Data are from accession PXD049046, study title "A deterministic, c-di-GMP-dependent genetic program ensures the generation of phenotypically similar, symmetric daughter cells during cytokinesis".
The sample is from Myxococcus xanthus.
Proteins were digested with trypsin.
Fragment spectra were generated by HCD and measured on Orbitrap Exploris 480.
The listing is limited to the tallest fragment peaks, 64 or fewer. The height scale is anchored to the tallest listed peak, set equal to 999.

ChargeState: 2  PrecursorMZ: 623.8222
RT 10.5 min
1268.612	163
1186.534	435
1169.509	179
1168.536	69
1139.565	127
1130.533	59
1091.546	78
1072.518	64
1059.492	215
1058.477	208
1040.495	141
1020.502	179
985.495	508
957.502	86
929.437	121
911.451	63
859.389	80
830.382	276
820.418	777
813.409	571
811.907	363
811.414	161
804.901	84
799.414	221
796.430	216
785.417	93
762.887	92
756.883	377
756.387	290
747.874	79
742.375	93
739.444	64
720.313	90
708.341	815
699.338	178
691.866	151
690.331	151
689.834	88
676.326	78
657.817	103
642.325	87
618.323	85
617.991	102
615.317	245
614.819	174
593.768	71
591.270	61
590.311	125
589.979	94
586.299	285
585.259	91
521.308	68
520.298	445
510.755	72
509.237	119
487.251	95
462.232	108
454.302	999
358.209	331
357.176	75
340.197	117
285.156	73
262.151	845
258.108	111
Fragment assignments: 262.151 [y2 +SR], 462.232 [y4 +AE], 591.270 [y5 +E], 720.313 [y6 +E], 785.417 [b7], 985.495 [b9 +AE], 1072.518 [b10 +S], 859.389 [y7-NH3], 1059.492 [y9-NH3], 1130.533 [y10-NH3], 957.502 [a9], 614.819 [p-H2O 2+], 615.317 [p-NH3 2+]
Plausible peptides:
  VASIREEAESR (prob. 0.99)
Monoisotopic mass: 1245.6313 Da
Mass error: -1.2 ppm
Share of listed intensity explained: 20%
Bonds covered: 5 of 10
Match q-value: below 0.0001
Neutral mass: 1245.630 Da
Stretches of unproven order: V1-R5, A8-E9